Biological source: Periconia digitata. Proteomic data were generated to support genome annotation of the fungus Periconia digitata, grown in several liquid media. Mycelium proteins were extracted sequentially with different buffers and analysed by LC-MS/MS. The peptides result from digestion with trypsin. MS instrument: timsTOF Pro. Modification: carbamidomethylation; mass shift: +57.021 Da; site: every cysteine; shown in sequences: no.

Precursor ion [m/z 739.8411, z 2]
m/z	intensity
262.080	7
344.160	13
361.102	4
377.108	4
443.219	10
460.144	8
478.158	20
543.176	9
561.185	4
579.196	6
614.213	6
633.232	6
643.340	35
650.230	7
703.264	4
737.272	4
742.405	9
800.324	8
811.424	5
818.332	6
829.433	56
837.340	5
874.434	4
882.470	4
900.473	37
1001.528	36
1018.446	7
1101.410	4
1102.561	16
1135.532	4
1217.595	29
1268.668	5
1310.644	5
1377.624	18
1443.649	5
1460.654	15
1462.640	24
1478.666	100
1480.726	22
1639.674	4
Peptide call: TCDTTASVSLVSTH
Estimated confidence: near certain
Other candidates: none
Modified residues: only the fixed ones
Chemical formula: C59H99N17O25S
Calculated monoisotopic mass: 1477.6719 Da
Mass error: -2.9 ppm
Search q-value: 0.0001
Protein match: DJ-1/PfpI domain-containing protein (PDIGIT_LOCUS3202, A0A9W4U7B4)
Measured neutral mass: 1477.668 Da
Order not shown by the fragments: S9-L10, S12-H14
Assignments:
  1478.666 parent
  829.433 y8
  900.473 y9
  1001.528 y10
  643.340 y6
  1217.595 y12
  478.158 b4
  1377.624 y13
  1102.561 y11
  344.160 y3
  443.219 y4
  742.405 y7
  460.144 b4-H2O
  1018.446 b10-H2O
  650.230 b6
  262.080 b2
  579.196 b5
  818.332 b8-H2O
  811.424 y8-H2O
  882.470 y9-H2O
  1135.532 b11
  561.185 b5-H2O
  377.108 b3
  737.272 b7